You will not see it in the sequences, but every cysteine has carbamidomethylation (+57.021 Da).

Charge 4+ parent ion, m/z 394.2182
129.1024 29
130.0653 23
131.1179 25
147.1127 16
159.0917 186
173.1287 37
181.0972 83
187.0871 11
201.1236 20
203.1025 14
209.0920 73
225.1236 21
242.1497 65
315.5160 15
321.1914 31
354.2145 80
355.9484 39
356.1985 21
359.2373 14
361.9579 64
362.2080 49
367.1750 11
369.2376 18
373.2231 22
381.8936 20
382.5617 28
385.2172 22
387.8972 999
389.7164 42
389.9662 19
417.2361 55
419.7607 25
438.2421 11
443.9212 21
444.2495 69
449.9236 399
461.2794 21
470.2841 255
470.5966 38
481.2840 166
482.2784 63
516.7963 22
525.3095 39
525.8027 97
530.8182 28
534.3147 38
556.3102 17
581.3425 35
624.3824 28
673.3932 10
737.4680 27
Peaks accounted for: y3 +IAR at 359.2373; y7 2+ at 417.2361; y8 2+ +K at 481.2840; y8 3+ at 321.1914; y9 2+ +V at 530.8182; y9 3+ at 354.2145; y10 2+ +T at 581.3425; y10 3+ at 387.8972; y11 3+ +W at 449.9236; y12 3+ +P at 482.2784; y12 4+ at 361.9579; b2-H2O at 209.0920; parent-H2O 4+ at 389.7164; parent-NH3 4+ at 389.9662; internal-TV-CO at 173.1287; internal-TV at 201.1236; W immonium at 159.0917; y12 4+ 13C at 362.2080
Peptide call: EPWTVKSCVKIAR
Reliability: 0.98
Modifications: only the fixed ones
Intensity explained: 66%
Bond coverage: 7 of 12
Residues the ladder does not order: S7-K10, I11-R13

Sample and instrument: Sample details: run type: standard. Frag. method: HCD. These are synthetic peptides, not a digest.